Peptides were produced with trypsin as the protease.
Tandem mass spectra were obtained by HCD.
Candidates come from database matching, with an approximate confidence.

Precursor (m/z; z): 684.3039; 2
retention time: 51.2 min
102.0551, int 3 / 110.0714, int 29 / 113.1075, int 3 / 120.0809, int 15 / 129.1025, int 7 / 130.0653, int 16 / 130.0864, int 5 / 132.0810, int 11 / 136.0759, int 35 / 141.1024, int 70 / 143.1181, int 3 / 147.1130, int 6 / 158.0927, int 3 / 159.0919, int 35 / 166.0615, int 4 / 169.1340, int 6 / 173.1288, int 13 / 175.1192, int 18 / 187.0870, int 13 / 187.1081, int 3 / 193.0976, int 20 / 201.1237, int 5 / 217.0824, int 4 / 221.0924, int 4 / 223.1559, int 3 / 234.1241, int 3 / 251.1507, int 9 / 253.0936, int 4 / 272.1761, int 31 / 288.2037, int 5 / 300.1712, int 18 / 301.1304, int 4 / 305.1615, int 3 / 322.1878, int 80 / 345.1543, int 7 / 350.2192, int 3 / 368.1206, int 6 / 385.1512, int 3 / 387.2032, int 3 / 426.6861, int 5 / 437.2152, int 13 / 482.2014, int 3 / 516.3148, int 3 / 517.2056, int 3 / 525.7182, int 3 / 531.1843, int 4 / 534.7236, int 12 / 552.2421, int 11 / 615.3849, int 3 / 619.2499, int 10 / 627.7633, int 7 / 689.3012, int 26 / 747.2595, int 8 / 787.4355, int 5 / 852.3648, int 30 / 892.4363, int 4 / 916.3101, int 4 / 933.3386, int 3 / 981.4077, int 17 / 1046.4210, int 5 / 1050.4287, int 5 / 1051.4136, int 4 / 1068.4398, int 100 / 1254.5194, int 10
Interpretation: LWSEYHDDFR - near certain
Chemical formula: C63H82N16O19; Theoretical neutral mass: 1366.5942 Da; Explained intensity: 70%; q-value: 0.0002; Precursor neutral mass: 1366.593 Da; Termini: one end was not made by the enzyme; Residues whose order the peaks leave open: none
Identified fragments: 102.0551 (immonium E) | 110.0714 (immonium H) | 120.0809 (immonium F) | 136.0759 (immonium Y) | 158.0927 (y1-NH3) | 159.0919 (immonium W) | 175.1192 (y1) | 217.0824 (int. SE) | 253.0936 (int. HD) | 272.1761 (a2) | 300.1712 (b2) | 301.1304 (int. YH) | 305.1615 (y2-NH3) | 322.1878 (y2) | 345.1543 (y5++) | 368.1206 (int. HDD) | 387.2032 (b3) | 426.6861 (y6++) | 437.2152 (y3) | 482.2014 (y7-H2O++) | 517.2056 (int. SEYH) | 525.7182 (y8-H2O++) | 531.1843 (int. YHDD) | 534.7236 (y8++) | 552.2421 (y4) | 619.2499 (y9-NH3++) | 627.7633 (y9++) | 689.3012 (y5) | 852.3648 (y6) | 981.4077 (y7) | 1046.4210 (b8) | 1050.4287 (y8-H2O) | 1051.4136 (y8-NH3) | 1068.4398 (y8) | 1254.5194 (y9)